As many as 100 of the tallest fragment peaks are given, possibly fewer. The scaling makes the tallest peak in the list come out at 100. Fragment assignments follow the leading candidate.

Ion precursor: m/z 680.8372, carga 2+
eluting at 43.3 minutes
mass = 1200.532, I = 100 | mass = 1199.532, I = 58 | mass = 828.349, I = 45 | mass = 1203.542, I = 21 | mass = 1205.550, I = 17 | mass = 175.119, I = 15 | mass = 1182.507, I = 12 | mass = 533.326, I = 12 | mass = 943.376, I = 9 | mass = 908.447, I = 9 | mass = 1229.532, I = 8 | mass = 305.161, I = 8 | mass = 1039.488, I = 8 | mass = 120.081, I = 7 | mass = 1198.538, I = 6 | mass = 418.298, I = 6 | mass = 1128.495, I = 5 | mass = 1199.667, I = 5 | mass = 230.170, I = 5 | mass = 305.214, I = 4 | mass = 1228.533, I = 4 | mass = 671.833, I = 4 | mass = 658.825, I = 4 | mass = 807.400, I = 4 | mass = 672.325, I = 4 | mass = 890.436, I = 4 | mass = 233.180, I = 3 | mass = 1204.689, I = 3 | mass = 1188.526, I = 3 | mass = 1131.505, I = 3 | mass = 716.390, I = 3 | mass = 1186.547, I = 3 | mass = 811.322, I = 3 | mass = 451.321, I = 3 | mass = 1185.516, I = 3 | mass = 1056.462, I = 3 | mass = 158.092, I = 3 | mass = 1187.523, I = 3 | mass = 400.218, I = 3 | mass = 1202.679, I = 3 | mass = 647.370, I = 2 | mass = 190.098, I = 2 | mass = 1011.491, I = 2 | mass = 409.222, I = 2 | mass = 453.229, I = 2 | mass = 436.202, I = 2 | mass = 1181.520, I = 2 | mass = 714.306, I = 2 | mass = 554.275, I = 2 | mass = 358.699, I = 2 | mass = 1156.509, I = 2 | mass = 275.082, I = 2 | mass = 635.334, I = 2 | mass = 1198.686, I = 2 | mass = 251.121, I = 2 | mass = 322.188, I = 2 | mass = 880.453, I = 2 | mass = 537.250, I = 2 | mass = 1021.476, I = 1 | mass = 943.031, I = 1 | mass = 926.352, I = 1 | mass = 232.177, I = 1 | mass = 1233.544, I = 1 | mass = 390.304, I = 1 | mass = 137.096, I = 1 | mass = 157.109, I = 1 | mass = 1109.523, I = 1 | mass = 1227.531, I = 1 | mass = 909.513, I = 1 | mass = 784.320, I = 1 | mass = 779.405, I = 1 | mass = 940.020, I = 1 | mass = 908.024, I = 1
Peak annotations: y1 +R = 175.119 | y2 +F = 322.188 | y3 +M = 453.229 | y4 +T = 554.275 | y5 +C[Carbamidomethyl] = 714.306 | y6 +N = 828.349 | y7 +D = 943.376 | b1 +[TMTpro]-L = 418.298 | b2 +D = 533.326 | b3 +N = 647.370 | b4 +C[Carbamidomethyl] = 807.400 | b5 +T = 908.447 | b6 +M = 1039.488 | b7 +F = 1186.547 | y1-H2O = 157.109 | y1-NH3 = 158.092 | y2-NH3 = 305.161 | y3-NH3 = 436.202 | y4-NH3 = 537.250 | y6-NH3 = 811.322 | y7-NH3 = 926.352 | b5-H2O = 890.436 | b6-H2O = 1021.476 | a1 = 390.304 | a4 = 779.405 | a5 = 880.453 | a6 = 1011.491 | parent-H2O++ = 671.833 | parent-NH3++ = 672.325 | immonium F = 120.081 | intact tag = 305.214
Call: [TMTpro]-LDNC[Carbamidomethyl]TMFR
Confidence: 0.99
Next best: none
Mods: a TMTpro tag on the N-terminus and carbamidomethylation on C4
Calculated monoisotopic mass: 1359.6600 Da
Mass error: -0.1 ppm
Bonds covered: 7 of 7
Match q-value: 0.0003
Source protein: Sacsin (Sacs, Q9JLC8)
Protein's organism: Mus musculus
Order not fixed by the main ion series: none

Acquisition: This sample is of Mus musculus origin. The sample: extract: streptavidin-enriched biotinylated proteins; fraction: fraction 7. Enzymatic digestion was performed using trypsin. The technique used to fragment the peptides was HCD.